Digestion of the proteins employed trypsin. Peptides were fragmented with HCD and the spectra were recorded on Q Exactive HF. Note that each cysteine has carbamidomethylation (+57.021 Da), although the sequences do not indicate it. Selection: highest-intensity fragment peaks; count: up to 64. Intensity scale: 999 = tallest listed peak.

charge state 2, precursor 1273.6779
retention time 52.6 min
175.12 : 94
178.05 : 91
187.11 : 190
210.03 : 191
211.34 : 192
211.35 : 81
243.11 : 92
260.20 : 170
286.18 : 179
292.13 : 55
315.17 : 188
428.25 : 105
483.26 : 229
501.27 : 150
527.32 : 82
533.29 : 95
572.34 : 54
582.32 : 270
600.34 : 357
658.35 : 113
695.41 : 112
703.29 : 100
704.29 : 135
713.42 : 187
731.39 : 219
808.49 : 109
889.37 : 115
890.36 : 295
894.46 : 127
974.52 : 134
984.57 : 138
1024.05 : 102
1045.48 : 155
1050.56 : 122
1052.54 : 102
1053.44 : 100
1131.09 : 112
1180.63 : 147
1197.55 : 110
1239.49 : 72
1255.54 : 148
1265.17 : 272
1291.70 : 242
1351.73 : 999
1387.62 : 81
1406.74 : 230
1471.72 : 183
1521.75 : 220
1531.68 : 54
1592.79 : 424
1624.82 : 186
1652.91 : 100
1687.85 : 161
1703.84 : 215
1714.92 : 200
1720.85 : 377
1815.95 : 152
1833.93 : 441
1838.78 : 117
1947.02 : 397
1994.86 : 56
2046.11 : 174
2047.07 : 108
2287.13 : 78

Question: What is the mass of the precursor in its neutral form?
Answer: Multiplying (m/z − 1.00728) by 2 gives a neutral mass of 2545.341 Da.

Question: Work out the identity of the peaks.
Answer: 260.20 is y2 +LK; 533.29 is y5 +SGE; 731.39 is y7 +PT; 894.46 is y8 +Y; 1050.56 is y9 +R; 1291.70 is y11 +QL; 1406.74 is y12 +D; 1521.75 is y13 +D; 1592.79 is y14 +A; 1720.85 is y15 +Q; 1833.93 is y16 +L; 1947.02 is y17 +I; 1131.09 is y20++ +SQV; 1180.63 is y21++ +V; 187.11 is b2 +SV; 286.18 is b3 +V; 501.27 is b5 +SQ; 600.34 is b6 +V; 713.42 is b7 +I; 1652.91 is b15; 1815.95 is b16 +Y; 428.25 is y4-H2O; 483.26 is b5-H2O; 582.32 is b6-H2O; 695.41 is b7-H2O; 808.49 is b8-H2O; 572.34 is a6; 1265.17 is parent-NH3++; 315.17 is internal VSQ

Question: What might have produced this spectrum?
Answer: SVVSQVILQADDQLRYPTSGELK
Certainty: 99%

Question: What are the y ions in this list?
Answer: y2, y5, y7, y8, y9, y11, y12, y13, y14, y15, y16, y17, y20 and y21.

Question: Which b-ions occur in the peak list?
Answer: b2, b3, b5, b6, b7, b15 and b16.